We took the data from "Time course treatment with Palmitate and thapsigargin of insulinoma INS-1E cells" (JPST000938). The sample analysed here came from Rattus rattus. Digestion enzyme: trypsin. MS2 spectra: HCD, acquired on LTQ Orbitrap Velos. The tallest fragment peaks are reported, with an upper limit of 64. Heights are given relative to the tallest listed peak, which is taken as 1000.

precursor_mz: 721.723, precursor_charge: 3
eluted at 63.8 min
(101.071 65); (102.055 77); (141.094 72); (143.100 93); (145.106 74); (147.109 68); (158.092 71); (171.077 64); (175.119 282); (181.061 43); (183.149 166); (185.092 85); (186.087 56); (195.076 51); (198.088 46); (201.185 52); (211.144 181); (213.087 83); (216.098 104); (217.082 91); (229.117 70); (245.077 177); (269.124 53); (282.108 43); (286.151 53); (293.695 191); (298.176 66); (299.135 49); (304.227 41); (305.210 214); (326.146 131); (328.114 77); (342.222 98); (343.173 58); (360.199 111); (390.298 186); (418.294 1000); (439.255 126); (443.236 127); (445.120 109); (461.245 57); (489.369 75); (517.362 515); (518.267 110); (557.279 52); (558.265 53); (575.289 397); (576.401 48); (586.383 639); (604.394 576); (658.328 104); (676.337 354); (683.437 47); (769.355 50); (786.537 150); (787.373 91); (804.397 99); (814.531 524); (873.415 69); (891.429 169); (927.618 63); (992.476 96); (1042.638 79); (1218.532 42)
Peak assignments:
mz,ion
101.071,immonium Q
102.055,immonium E
158.092,y1-NH3
175.119,y1
183.149,internal-PL-CO
185.092,internal-SP
186.087,internal-GQ
198.088,internal-SQ-H2O
211.144,internal-PL
216.098,internal-SQ
217.082,internal-DE-CO
229.117,internal-ID
245.077,internal-DE
286.151,y2-NH3
298.176,internal-SPL
305.210,whole tag
343.173,y3-NH3
360.199,y3
390.298,a1
418.294,b1
439.255,internal-PLID
443.236,y4-H2O
461.245,y4
489.369,a2
517.362,b2
518.267,y5
557.279,y6-H2O
558.265,y6-NH3
575.289,y6
576.401,a3
586.383,b3-H2O
604.394,b3
658.328,y7-H2O
676.337,y7
683.437,b4-H2O
786.537,a5
787.373,y8-NH3
804.397,y8
814.531,b5
891.429,y9
927.618,b6
992.476,y10
1042.638,b7
1218.532,y12-H2O
Candidates: {"(itraq8)-IVSPLIDETSQTGGTGQR": 0.99}
Molecular formula: C84[13C]7H155N26[15N]O33
Calculated monoisotopic mass: 2162.1486 Da
Intensity explained: 84%
Bonds covered: 15 of 17
Protein: Dual specificity calcium/calmodulin-dependent 3',5'-cyclic nucleotide phosphodiesterase 1C (Pde1c, Q63421)
Position in protein: 509-526
Neutral mass: 2162.147 Da
Residues the ladder does not order: P4-L5, G16-Q17